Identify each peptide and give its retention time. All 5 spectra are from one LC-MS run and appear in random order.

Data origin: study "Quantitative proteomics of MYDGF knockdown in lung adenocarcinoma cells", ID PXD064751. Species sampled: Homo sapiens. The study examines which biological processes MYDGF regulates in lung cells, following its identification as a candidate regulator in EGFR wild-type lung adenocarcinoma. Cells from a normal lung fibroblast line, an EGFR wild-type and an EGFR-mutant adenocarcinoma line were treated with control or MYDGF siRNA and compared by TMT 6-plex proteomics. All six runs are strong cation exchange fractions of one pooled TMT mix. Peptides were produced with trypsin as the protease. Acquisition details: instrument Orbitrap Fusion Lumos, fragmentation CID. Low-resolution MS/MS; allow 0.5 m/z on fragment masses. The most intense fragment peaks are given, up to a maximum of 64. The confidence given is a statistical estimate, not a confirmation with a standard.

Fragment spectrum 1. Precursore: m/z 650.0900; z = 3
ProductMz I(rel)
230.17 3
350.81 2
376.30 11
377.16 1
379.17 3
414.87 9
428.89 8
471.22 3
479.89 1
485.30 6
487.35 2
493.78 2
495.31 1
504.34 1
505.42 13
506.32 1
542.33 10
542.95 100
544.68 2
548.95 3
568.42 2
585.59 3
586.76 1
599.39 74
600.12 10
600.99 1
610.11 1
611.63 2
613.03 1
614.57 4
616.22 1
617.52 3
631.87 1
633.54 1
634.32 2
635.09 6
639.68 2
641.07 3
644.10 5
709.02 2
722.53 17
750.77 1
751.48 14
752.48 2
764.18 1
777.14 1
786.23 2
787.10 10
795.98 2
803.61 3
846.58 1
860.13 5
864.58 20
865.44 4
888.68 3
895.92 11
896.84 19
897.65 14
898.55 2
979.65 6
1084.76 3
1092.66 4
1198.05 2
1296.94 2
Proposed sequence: (tmt)-LK(tmt)GVIDLVFEK(tmt) (99%)
Matched peaks: y1 +K(tmt) = 376.30 | y2 +E = 505.42 | y4 +VF = 751.48 | y5 +L = 864.58 | y6 +D = 979.65 | y7 +I = 1092.66 | y10++ +K(tmt)GV = 803.61 | b4++ = 428.89 | b5++ +I = 485.30 | b6 +D = 1084.76 | b6++ = 542.95 | b7++ +L = 599.39 | b8 +V = 1296.94 | b9++ +F = 722.53 | b10++ +E = 787.10 | y3-H2O = 634.32 | precursor-H2O+++ = 644.10 | y1 isotope = 377.16 | y2 isotope = 506.32 | y4 isotope = 752.48 | y5 isotope = 865.44
tR = 46.2 min

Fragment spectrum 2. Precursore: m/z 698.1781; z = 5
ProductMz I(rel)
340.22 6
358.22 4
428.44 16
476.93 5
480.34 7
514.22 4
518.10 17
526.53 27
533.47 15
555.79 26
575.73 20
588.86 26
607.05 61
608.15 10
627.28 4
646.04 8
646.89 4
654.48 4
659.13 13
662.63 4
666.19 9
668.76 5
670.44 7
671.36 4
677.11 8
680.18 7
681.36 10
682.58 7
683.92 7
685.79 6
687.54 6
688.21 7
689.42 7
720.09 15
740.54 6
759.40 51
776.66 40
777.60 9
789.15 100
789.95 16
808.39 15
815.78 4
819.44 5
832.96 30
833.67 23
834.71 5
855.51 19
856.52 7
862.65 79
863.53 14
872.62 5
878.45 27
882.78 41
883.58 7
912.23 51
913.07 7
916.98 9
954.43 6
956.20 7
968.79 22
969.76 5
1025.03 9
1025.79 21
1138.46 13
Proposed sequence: (tmt)-HFLLDPLM(ox)PELLVFPAQTDLHEHPLYR (99%)
Matched peaks: y13++ = 789.15 | y13+++ = 526.53 | y14++ +F = 862.65 | y15++ +V = 912.23 | y16++ +L = 968.79 | y17++ +L = 1025.03 | y19++ +PE = 1138.46 | y19+++ = 759.40 | y20+++ +M(ox) = 808.39 | y22+++ +PL = 878.45 | b2 +(tmt)-HF = 514.22 | b3 +L = 627.28 | b5 +LD = 855.51 | b5++ = 428.44 | b7++ +PL = 533.47 | b8++ +M(ox) = 607.05 | b10++ +PE = 720.09 | b11++ +L = 776.66 | b12++ +L = 832.96 | b13++ +V = 882.78 | b14++ +F = 956.20 | b5 isotope = 856.52
tR = 44.8 min

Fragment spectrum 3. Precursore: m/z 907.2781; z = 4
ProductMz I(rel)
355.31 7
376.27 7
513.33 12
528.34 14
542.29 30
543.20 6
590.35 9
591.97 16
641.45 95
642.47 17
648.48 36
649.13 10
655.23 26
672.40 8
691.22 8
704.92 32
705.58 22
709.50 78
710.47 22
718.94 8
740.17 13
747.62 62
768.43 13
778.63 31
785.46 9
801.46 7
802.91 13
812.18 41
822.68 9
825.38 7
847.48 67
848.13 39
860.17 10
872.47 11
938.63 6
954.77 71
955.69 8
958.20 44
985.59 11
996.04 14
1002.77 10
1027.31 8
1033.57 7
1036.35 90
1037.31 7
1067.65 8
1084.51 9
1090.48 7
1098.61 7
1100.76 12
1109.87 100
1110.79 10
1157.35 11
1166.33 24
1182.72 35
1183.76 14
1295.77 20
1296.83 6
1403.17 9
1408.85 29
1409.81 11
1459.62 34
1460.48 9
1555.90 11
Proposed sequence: (tmt)-QGLLPSLEDLLFYTIAEGQEK(tmt)IPVHK(tmt) (99%)
Matched peaks: y1 +K(tmt) = 376.27 | y2 +H = 513.33 | y4 +PV = 709.50 | y4++ = 355.31 | y5 +I = 822.68 | y6++ +K(tmt) = 590.35 | y7++ +E = 655.23 | y8++ +Q = 718.94 | y9++ +G = 747.62 | y10++ +E = 812.18 | y11++ +A = 847.48 | y13++ +TI = 954.77 | y14++ +Y = 1036.35 | y14+++ = 691.22 | y15++ +F = 1109.87 | y15+++ = 740.17 | y16++ +L = 1166.33 | y22+++ = 996.04 | y23+++ +L = 1033.57 | y25+++ +GL = 1090.48 | b3 +(tmt)-QGL = 528.34 | b4 +L = 641.45 | b7 +PSL = 938.63 | b8 +E = 1067.65 | b9 +D = 1182.72 | b9++ = 591.97 | b10 +L = 1295.77 | b10++ = 648.48 | b11 +L = 1408.85 | b11++ = 704.92 | b12 +F = 1555.90 | b12++ = 778.63 | b13++ +Y = 860.17 | b16++ +TIA = 1002.77 | b21++ = 1403.17 | b22++ +I = 1459.62 | y14-H2O++ = 1027.31 | y15-H2O++ = 1100.76 | y16-H2O++ = 1157.35 | b15-H2O++ = 958.20 | b25+++ or y25-H2O+++ = 1084.51 | b4 isotope = 642.47 | y4 isotope = 710.47 | b9 isotope = 1183.76 | b10 isotope = 1296.83 | b11 isotope = 1409.81
tR = 52.6 min

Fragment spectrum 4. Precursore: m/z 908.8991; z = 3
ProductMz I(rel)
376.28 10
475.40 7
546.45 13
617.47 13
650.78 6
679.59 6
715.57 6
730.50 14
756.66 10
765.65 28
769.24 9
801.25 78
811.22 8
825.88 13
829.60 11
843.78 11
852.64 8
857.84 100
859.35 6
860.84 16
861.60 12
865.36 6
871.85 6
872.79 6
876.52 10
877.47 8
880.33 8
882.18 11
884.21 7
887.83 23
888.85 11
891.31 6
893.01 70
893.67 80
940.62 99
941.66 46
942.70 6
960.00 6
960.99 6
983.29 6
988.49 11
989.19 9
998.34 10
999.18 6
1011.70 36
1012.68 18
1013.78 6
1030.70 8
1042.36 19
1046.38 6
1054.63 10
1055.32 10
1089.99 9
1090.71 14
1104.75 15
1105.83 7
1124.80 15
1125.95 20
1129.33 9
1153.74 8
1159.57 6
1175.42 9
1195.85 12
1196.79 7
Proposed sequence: (tmt)-AK(tmt)EM(ox)GLPVGTAAIAPIIAAVK(tmt) (99%)
Matched peaks: y1 +K(tmt) = 376.28 | y2 +V = 475.40 | y3 +A = 546.45 | y4 +A = 617.47 | y5 +I = 730.50 | y6 +I = 843.78 | y7 +P = 940.62 | y8 +A = 1011.70 | y9 +I = 1124.80 | y10 +A = 1195.85 | y15++ = 811.22 | b6 = 1104.75 | b9++ +PVG = 679.59 | b11++ +TA = 765.65 | b12++ +A = 801.25 | b13++ +I = 857.84 | b14++ +A = 893.01 | b16++ +PI = 998.34 | b17++ +I = 1054.63 | b19++ +AA = 1125.95 | b20++ +V = 1175.42 | b11-H2O++ = 756.66 | b14-H2O++ = 884.21 | b16-H2O++ = 989.19 | y8 isotope = 1012.68 | b6 isotope = 1105.83 | y10 isotope = 1196.79
tR = 43.3 min

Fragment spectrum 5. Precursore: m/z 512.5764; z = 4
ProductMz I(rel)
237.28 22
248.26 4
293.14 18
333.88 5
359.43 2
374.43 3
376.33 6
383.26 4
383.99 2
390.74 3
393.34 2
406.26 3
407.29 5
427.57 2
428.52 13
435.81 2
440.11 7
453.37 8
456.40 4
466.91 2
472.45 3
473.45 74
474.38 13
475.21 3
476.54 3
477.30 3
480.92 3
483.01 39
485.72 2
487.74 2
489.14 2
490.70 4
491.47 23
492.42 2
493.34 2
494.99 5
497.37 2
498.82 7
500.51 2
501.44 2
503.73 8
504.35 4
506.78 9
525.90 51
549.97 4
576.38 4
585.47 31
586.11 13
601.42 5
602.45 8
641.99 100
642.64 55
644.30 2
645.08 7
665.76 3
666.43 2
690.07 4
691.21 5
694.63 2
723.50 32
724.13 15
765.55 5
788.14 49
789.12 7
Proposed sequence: (tmt)-K(tmt)VLADLAIYEPK(tmt) (99%)
Matched peaks: y1 +K(tmt) = 376.33 | y2 +P = 473.45 | y2++ = 237.28 | y3 +E = 602.45 | y4 +Y = 765.55 | b7++ = 585.47 | b8++ +I = 641.99 | b9++ +Y = 723.50 | b10++ +E = 788.14 | y2 isotope = 474.38
tR = 39.6 min